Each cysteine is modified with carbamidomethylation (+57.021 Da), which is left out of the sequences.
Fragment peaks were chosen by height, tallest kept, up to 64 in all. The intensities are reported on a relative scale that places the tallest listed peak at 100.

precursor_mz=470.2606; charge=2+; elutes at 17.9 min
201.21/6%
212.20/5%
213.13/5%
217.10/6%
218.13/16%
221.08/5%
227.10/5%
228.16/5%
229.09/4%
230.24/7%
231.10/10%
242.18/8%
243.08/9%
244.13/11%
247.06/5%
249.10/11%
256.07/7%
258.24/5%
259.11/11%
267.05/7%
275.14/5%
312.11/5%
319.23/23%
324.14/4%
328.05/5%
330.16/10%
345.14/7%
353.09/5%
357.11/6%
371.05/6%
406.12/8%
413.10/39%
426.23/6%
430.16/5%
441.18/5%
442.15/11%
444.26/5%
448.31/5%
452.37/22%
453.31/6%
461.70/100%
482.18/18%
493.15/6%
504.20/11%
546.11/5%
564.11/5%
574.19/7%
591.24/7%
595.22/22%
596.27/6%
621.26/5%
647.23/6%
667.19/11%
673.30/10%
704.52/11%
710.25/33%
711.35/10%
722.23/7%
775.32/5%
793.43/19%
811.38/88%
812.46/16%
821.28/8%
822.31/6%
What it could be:
1) KTDIYTAK [very strong, 99%]
PTMs: none
Chemical formula: C42H70N10O14
Precursor mass error: -0.7 ppm
Matched intensity: 53%
Bond coverage: 7 of 7
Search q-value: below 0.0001
Protein match: Putative lipoprotein YvcA (yvcA, O06965)
Position in protein: 160-167
Observed mass: 938.507 Da
Peak assignments: 212.20 = b2-H2O; 213.13 = b2-NH3; 218.13 = y2; 230.24 = b2; 319.23 = y3; 328.05 = b3-NH3; 345.14 = b3; 441.18 = b4-NH3; 461.70 = precursor-H2O^2; 482.18 = y4; 595.22 = y5; 596.27 = y5 13C; 621.26 = b5; 710.25 = y6; 711.35 = y6 13C; 722.23 = b6; 775.32 = b7-H2O; 793.43 = b7; 811.38 = y7; 812.46 = y7 13C

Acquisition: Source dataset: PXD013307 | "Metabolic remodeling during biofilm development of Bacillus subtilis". The biological source of the sample is Bacillus subtilis subsp. subtilis NCIB 3610 = ATCC 6051 = DSM 10. Protein cleavage by trypsin. Fragmented using HCD. MS2 resolution: low (0.5 m/z tolerance).